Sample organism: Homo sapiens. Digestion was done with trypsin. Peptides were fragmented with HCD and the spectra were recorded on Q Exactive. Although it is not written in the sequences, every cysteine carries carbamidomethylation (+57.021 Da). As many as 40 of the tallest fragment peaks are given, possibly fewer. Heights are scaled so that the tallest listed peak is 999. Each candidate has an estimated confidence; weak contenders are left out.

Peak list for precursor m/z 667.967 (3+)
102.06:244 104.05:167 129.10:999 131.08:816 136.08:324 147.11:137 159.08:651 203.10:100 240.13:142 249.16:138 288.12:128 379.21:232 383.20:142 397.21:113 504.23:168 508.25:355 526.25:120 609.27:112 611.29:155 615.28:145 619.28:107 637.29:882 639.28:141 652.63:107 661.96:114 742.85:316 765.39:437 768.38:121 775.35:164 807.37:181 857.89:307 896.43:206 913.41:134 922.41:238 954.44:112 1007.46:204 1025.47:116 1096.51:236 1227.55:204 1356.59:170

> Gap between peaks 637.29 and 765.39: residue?
A difference of 128.10 is observed; it matches lysine (K), residue mass 128.09.

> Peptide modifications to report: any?
Yes, the following: formylation on T10.

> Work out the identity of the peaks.
- y3, 379.21
- y4, 508.25
- y5, 637.29
- y6, 765.39
- y6^2, 383.20
- y7, 896.43
- y8, 1025.47
- y9, 1096.51
- y10, 1227.55
- y11, 1356.59
- y12^2, 742.85
- y13^2, 807.37
- y14^2, 857.89
- y15^2, 922.41
- y15^3, 615.28
- b2, 159.08
- b3, 288.12
- b7, 775.35
- y5-H2O, 619.28
- y8-H2O, 1007.46
- y8-H2O^2, 504.23
- y15-H2O^2, 913.41
- a2, 131.08
- p-H2O^3, 661.96
- imm E, 102.06
- imm M, 104.05

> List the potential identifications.
SAETEKEMAT(fo)MKEEFGR, strong